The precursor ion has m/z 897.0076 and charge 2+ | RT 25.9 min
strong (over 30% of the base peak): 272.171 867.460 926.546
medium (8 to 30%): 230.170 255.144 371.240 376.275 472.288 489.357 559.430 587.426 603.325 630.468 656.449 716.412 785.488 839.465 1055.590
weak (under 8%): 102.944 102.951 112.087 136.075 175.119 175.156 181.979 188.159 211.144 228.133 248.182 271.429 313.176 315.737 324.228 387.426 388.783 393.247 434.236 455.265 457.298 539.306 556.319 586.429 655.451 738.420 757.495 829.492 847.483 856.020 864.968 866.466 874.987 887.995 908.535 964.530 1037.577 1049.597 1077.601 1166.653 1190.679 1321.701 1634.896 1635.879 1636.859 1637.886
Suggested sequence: (+229.16)-K(+229.16)C(+47.98)EPIIMTVPR (90%)
Modifications: a TMT 6/10/11-plex tag on the N-terminus, a TMT 6/10/11-plex tag on K1 and trioxidation on C2
Formula: C72[13C]8H139N17[15N]2O22S2
Theoretical neutral mass: 1791.9993 Da
Error: +0.8 ppm
Share of listed intensity explained: 68%
Assigned peaks: imm(R-NH3) 112.087, y1+ 175.119, int. PI 211.144, tag ion 230.170, y2-NH3+ 255.144, y2+ 272.171, int. PII 324.228, y3+ 371.240, y4-NH3+ 455.265, y4+ 472.288, b5++ 539.306, int. PIIMT 556.319, a1+ 559.430, b1+ 587.426, y5+ 603.325, y6+ 716.412, b2+ 738.420, y7+ 829.492, a3+ 839.465, b3+ 867.460, precursor-H2O++ 887.995, y8-H2O+ 908.535, y8+ 926.546, b4+ 964.530, y9-H2O+ 1037.577, a5+ 1049.597, y9+ 1055.590, b5+ 1077.601, b6+ 1190.679, b7+ 1321.701

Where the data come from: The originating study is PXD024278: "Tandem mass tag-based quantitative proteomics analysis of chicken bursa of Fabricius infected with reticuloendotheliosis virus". Biological source: Gallus gallus. The sample: strain: specific-pathogen-free chicken; material: bursa of Fabricius; fraction: 5. Digested with trypsin. Recorded with HCD fragmentation (instrument: Q Exactive Plus).